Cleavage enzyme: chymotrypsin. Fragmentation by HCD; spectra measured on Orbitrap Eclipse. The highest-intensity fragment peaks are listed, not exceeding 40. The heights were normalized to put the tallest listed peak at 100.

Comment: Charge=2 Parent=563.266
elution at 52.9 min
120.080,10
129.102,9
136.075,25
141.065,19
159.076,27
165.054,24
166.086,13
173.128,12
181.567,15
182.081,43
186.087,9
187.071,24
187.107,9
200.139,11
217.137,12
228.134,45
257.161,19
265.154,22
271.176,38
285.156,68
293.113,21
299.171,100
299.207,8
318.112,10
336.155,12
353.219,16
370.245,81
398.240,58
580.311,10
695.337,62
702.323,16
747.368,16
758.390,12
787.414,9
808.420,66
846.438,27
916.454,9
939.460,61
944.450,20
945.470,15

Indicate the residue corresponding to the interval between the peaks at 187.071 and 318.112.
The gap amounts to 131.041; the matching residue is methionine (M) at residue mass 131.040.

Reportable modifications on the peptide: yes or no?
No, none to report.

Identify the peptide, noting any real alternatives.
GEMIDRIEY (99%)

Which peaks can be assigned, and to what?
Imm-Y = 136.08 | a2 = 159.08 | y1 = 182.08 | b2 = 187.07 | y2-H2O = 293.11 | b3 = 318.11 | y4 = 580.31 | y5 = 695.34 | b6 = 702.32 | y6 = 808.42 | a8 = 916.45 | y7 = 939.46 | b8 = 944.45

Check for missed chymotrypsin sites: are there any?
None.

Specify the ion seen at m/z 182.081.
The ion at m/z 182.081 is y1, corresponding to the last residue (Y), charge 1+.

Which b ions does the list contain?
b2, b3, b6 and b8.

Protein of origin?
Syntaxin-1A (STX1A, Q16623), residues 227 to 235; the same sequence is also encoded elsewhere (other genes: 1).